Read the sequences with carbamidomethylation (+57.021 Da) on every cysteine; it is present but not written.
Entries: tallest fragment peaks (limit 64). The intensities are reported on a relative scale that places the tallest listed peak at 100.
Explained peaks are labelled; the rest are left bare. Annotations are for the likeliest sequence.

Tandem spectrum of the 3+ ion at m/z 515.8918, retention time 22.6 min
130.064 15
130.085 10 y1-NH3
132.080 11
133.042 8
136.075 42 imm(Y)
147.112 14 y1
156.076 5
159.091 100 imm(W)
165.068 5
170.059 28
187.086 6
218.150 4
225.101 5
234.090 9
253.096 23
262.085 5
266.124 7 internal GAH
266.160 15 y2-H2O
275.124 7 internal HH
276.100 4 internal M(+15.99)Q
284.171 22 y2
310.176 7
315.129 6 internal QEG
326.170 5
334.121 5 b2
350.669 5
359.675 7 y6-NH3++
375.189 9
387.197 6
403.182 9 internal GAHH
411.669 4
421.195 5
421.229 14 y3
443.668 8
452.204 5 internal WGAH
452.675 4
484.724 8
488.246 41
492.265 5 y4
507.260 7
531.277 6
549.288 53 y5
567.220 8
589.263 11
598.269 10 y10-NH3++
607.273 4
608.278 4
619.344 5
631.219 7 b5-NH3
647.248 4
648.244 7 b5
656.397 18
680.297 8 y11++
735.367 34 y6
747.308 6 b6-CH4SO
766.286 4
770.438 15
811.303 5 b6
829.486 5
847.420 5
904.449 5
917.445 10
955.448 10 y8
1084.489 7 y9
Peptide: WM(+15.99)QEGYWGAHHK
Reliability: 0.99
Molecular formula: C71H92N20O18S
Monoisotopic mass: 1544.6619 Da
Mass error: -5.4 ppm
Explained intensity: 56%
Bonds covered: 11 of 11
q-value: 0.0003
Observed mass: 1544.654 Da

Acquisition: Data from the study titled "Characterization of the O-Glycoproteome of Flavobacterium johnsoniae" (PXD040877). The analysed material came from Flavobacterium johnsoniae UW101. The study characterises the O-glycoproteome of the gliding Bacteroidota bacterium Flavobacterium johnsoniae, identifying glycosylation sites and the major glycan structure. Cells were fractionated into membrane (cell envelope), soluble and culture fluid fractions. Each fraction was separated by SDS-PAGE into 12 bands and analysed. Digestion was done with trypsin. The instrument was Orbitrap Fusion Lumos.